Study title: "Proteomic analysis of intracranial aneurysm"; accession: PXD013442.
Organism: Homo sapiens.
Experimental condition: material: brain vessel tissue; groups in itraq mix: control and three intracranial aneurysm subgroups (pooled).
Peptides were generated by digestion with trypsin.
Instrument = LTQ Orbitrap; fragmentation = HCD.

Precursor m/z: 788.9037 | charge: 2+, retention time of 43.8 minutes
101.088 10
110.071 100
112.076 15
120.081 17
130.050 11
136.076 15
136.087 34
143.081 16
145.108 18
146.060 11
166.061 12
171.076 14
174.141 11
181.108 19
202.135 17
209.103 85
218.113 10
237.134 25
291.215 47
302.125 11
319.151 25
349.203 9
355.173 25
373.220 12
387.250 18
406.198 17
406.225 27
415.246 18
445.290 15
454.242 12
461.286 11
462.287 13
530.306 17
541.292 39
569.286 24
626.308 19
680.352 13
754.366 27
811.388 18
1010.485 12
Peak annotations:
218.113: y2 +AQ
355.173: y3 +H
454.242: y4 +V
349.203: b2 +[+144.1021]-GF
406.225: b3 +G
569.286: b4 +Y
626.308: b5 +G
754.366: b6 +Q
811.388: b7 +G
1010.485: b10 +AGA
680.352: b13^2 +LVH
130.050: y1-17
541.292: a4
181.108: int(HA-28)
209.103: int(HA)
237.134: int(VH)
110.071: immonium H
120.081: immonium F
136.076: immonium Y
145.108: tag ion
Leading candidate: [+144.1021]-GFGYGQGAGALVHAQ 0.99
PTMs: an iTRAQ 4-plex tag on the N-terminus
Molecular formula: C68[13C]3H105N20[15N]O20
Mass error: +0.8 ppm
Cleavages seen: 10 of 14
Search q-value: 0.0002
Organism: Homo sapiens
Precursor neutral mass: 1575.793 Da
Order taken from the database: G1-F2, A8-A10, A14-Q15